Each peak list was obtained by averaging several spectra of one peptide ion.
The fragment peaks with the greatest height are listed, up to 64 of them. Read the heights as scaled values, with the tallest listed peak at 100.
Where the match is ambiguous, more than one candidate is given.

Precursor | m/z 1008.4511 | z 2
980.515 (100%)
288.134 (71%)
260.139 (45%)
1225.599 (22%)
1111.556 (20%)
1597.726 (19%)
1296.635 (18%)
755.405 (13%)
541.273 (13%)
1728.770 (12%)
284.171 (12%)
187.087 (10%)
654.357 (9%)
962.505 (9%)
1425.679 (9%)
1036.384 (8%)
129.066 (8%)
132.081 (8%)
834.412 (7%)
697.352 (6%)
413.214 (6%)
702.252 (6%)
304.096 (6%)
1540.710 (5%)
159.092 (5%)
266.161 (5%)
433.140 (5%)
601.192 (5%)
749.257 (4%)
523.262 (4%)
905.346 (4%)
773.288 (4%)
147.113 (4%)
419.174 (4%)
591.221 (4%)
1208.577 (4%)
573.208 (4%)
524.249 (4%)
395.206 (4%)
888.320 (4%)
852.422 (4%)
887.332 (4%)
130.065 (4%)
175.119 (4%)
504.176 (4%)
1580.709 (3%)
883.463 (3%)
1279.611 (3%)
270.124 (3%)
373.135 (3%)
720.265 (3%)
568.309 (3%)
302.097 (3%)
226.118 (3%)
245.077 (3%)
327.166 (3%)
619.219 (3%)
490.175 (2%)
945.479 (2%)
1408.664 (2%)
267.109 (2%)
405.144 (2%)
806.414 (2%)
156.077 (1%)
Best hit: TWMGDEANMPQTLQEHK
Est. probability: 99%
PTMs: none | Cleavages seen: 15 of 16 | Source protein: Galactonate operon transcriptional repressor (dgoR, P31460) | Protein's organism: Escherichia coli | Residues whose order the peaks leave open: T1-W2
Peaks accounted for:
980.515 (100%) "y8"
288.134 (71%) "b2"
260.139 (45%) "a2"
1225.599 (22%) "y10"
1111.556 (20%) "y9"
1597.726 (19%) "y14"
1296.635 (18%) "y11"
755.405 (13%) "y6"
541.273 (13%) "y4"
1728.770 (12%) "y15"
284.171 (12%) "y2"
187.087 (10%) "n/a"
654.357 (9%) "y5"
962.505 (9%) "y8-H2O"
1425.679 (9%) "y12"
1036.384 (8%) "b9"
129.066 (8%) "n/a"
132.081 (8%) "n/a"
834.412 (7%) "n/a"
697.352 (6%) "internal PQTLQE"
413.214 (6%) "y3"
702.252 (6%) "b6-H2O"
304.096 (6%) "internal MGD"
1540.710 (5%) "y13"
159.092 (5%) "immonium W"
266.161 (5%) "y2-H2O"
433.140 (5%) "internal MGDE"
601.192 (5%) "n/a"
749.257 (4%) "n/a"
523.262 (4%) "y4-H2O"
905.346 (4%) "b8"
773.288 (4%) "b7-H2O"
147.113 (4%) "y1"
419.174 (4%) "b3"
591.221 (4%) "b5"
1208.577 (4%) "y10-NH3"
573.208 (4%) "b5-H2O"
524.249 (4%) "y4-NH3"
395.206 (4%) "y3-H2O"
888.320 (4%) "b8-NH3"
852.422 (4%) "n/a"
887.332 (4%) "b8-H2O"
130.065 (4%) "n/a"
175.119 (4%) "n/a"
504.176 (4%) "n/a"
1580.709 (3%) "y14-NH3"
883.463 (3%) "y7"
1279.611 (3%) "y11-NH3"
270.124 (3%) "b2-H2O"
373.135 (3%) "internal GDEA"
720.265 (3%) "b6"
568.309 (3%) "internal PQTLQ"
302.097 (3%) "internal GDE"
226.118 (3%) "internal PQ"
245.077 (3%) "internal DE"
327.166 (3%) "internal PQT"
619.219 (3%) "n/a"
490.175 (2%) "internal WMGD"
945.479 (2%) "n/a"
1408.664 (2%) "n/a"
267.109 (2%) "internal EH"
405.144 (2%) "n/a"
806.414 (2%) "n/a"
156.077 (1%) "n/a"

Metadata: Source species: Escherichia coli. Peptide fragmentation: HCD.